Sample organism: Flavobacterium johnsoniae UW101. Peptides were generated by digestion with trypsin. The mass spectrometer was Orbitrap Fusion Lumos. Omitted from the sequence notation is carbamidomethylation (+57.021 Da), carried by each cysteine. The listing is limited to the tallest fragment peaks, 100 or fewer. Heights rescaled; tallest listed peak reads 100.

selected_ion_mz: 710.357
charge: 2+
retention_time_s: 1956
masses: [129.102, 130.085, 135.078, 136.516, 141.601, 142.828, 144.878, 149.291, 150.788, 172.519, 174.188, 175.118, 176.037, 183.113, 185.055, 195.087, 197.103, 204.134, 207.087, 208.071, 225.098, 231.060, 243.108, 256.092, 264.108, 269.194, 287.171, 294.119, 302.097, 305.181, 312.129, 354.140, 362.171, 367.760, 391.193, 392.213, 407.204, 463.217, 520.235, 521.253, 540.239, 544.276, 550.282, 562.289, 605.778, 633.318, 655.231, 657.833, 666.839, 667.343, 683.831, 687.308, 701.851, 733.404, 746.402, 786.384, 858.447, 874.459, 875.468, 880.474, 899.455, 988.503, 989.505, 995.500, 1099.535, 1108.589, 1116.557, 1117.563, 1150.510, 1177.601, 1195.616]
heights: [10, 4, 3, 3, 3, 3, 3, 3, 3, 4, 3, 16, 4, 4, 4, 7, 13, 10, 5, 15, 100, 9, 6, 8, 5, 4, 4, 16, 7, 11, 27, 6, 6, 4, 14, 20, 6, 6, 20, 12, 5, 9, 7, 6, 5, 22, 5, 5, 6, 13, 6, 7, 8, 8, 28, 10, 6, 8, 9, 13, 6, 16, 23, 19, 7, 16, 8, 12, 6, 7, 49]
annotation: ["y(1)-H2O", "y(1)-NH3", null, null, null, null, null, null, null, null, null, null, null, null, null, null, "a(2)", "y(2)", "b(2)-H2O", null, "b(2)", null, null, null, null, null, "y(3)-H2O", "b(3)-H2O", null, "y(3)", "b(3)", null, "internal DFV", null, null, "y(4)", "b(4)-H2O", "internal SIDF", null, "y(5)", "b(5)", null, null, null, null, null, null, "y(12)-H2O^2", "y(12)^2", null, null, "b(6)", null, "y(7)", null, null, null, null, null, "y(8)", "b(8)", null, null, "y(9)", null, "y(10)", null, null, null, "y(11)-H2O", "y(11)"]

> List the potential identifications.
SHSIDFVIESTGK [0.99]

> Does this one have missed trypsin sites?
Missed sites: 0.

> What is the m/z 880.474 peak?
Ion y(8) is the peak at m/z 880.474: the last 8 residues (FVIESTGK), charge 1+.